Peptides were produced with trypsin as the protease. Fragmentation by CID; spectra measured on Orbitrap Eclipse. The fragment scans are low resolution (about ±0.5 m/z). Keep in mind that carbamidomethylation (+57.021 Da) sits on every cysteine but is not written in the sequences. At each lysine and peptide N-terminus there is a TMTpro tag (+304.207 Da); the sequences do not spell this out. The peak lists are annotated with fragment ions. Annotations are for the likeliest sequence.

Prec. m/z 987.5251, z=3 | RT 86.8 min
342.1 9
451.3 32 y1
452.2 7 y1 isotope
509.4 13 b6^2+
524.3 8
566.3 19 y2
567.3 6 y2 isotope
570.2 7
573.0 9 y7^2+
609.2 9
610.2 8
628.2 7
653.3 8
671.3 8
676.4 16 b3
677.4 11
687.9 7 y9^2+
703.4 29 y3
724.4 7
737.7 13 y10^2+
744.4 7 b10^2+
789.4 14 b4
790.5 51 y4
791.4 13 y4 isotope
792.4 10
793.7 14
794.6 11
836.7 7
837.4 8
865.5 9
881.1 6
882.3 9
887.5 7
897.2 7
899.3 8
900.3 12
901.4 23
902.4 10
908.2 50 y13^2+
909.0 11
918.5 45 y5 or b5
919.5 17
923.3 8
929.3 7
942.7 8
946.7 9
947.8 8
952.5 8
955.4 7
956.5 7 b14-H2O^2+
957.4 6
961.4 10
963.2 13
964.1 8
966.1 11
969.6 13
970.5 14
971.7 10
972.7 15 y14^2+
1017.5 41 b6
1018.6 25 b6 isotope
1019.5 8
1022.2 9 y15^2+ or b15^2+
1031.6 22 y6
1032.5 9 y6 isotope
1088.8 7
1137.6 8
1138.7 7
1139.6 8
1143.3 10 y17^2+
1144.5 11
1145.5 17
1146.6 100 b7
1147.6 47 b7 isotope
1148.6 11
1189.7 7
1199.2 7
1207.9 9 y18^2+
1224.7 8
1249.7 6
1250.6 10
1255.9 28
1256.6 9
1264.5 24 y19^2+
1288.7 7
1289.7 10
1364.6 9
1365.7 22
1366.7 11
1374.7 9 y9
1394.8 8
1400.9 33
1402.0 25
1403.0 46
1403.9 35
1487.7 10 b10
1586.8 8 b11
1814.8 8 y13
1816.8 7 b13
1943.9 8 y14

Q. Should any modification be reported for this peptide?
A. Negative.

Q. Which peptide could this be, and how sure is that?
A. {"ELELEVEPEDVTELLQSHDK": "almost certain"}

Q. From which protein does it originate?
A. Tigger transposable element-derived protein 1 (TIGD1, Q96MW7), residues 434 to 453.